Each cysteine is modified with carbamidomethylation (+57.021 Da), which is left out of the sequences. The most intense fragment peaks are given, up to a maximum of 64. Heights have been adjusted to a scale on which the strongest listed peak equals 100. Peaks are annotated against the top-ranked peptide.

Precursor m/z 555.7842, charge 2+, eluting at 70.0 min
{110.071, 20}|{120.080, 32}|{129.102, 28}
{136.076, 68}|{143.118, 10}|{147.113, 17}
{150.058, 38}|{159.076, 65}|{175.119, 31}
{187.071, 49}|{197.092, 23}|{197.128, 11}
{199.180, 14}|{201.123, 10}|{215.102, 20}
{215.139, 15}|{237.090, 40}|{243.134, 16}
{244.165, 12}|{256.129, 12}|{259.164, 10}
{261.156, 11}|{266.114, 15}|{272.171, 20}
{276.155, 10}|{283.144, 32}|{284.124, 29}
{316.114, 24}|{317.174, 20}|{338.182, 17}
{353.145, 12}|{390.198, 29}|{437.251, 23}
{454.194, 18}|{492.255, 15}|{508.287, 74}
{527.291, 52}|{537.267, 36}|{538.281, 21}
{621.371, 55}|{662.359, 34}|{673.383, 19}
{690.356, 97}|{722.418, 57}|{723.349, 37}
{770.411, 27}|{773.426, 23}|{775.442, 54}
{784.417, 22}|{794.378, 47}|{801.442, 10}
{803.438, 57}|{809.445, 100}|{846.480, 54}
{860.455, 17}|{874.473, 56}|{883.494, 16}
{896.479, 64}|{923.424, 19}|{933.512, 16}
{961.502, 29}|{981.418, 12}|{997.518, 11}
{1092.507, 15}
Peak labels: immonium Y = 136.076 | y1 = 150.058 | y2 = 237.090 | b4 = 527.291 | a5 = 662.359 | b5 = 690.356 | a6 = 775.442 | b6 = 803.438 | a7 = 846.480 | b7 = 874.473 | a8 = 933.512 | b8 = 961.502
Candidates, best first:
#1 RIEQYIASM (prob. 0.98)
Modified residues: none; Theoretical neutral mass: 1109.5539 Da; Precursor error: -0.1 ppm; Intensity explained: 31%; Measured neutral mass: 1109.554 Da; Peptide ends: one end was not made by the enzyme; Order not fixed by the main ion series: R1-Q4

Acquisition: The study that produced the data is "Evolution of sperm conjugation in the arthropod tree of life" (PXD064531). The sample: organism: Cuerna striata; material: spermatostyles (pooled from several males); extract: SDS-PAGE gel slice, in-gel tryptic digest; fraction: gel slice 2. The digesting enzyme was trypsin. Instrument of acquisition: Orbitrap Fusion Lumos.